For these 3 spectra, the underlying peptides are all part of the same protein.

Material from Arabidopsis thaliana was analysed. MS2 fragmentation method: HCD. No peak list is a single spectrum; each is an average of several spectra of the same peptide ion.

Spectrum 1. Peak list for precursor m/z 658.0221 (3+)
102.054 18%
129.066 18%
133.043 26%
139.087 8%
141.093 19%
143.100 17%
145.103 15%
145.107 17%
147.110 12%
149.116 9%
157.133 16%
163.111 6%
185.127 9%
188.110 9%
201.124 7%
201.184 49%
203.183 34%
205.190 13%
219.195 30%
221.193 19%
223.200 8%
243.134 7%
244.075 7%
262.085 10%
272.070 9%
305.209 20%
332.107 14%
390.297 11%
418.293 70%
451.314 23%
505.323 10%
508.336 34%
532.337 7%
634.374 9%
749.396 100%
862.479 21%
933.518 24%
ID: [iTRAQ8plex]-ISEDIALEC[Carbamidomethyl]EGK[iTRAQ8plex] 99%
Annotated peaks: 451.31 -> y1; 508.34 -> y2; 418.29 -> b1; 505.32 -> b2; 634.37 -> b3; 749.40 -> b4; 862.48 -> b5; 933.52 -> b6; 390.30 -> a1; 157.13 -> internal-IA-CO; 185.13 -> internal-IA; 243.13 -> internal-LE; 332.11 -> internal-SED; 102.05 -> imm. E; 133.04 -> imm. C(cam); 305.21 -> tag ion

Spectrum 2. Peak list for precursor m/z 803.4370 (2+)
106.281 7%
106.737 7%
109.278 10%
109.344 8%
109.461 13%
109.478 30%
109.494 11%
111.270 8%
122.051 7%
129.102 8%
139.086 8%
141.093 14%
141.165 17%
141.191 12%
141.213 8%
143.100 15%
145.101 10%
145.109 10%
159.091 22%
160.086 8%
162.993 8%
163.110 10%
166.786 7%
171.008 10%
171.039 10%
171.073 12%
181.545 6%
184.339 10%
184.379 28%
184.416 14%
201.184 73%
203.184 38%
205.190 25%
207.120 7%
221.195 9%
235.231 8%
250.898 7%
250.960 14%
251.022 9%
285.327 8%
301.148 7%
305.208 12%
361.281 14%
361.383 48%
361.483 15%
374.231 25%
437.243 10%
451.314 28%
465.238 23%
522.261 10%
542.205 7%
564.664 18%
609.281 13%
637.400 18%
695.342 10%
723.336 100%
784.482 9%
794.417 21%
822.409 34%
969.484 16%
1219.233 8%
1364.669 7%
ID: [iTRAQ8plex]-C[Carbamidomethyl]GSNVFWK[iTRAQ8plex] 99%
Annotated peaks: 451.31 -> y1; 637.40 -> y2; 784.48 -> y3; 465.24 -> b1; 522.26 -> b2; 609.28 -> b3; 723.34 -> b4; 822.41 -> b5; 969.48 -> b6; 437.24 -> a1; 695.34 -> a4; 794.42 -> p-H2O++; 301.15 -> internal-SNV; 159.09 -> imm. W; 305.21 -> tag ion

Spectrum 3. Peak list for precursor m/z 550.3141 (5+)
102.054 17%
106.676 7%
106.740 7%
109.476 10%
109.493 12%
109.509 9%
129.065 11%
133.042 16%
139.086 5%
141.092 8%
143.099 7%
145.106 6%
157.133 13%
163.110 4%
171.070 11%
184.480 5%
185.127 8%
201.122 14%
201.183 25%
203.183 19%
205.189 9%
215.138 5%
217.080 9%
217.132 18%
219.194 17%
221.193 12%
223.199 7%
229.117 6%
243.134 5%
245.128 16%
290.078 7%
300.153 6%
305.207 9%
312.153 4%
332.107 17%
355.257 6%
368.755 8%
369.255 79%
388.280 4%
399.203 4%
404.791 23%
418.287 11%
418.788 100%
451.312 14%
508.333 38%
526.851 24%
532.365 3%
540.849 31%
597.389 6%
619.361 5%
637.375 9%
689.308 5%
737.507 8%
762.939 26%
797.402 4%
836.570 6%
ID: [iTRAQ8plex]-K[iTRAQ8plex]VPFISEDIALEC[Carbamidomethyl]EGK[iTRAQ8plex] 99%
Annotated peaks: 451.31 -> y1; 508.33 -> y2; 637.38 -> y3; 797.40 -> y4; 399.20 -> y4++; 737.51 -> b1; 369.26 -> b1++; 836.57 -> b2; 418.79 -> b2++; 540.85 -> b4++; 597.39 -> b5++; 762.94 -> b8++; 619.36 -> y3-H2O; 157.13 -> internal-IA-CO; 185.13 -> internal-IA; 201.12 -> internal-IS; 215.14 -> internal-LE-CO; 217.08 -> internal-SE; 217.13 -> internal-PF-CO; 229.12 -> internal-DI; 243.13 -> internal-LE; 245.13 -> internal-PF; 290.08 -> internal-EC[Carbamidomethyl]; 300.15 -> internal-DIA; 332.11 -> internal-SED; 689.31 -> internal-PFISED; 102.05 -> imm. E; 133.04 -> imm. C(cam); 305.21 -> tag ion

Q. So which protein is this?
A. Photosystem I reaction center subunit N, chloroplastic (PSAN, P49107).

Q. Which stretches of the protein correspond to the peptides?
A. KVPFISEDIALECEGK (143-158), ISEDIALECEGK (147-158), CGSNVFWK (163-170).

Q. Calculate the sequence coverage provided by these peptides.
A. 24 of 171 residues (14%).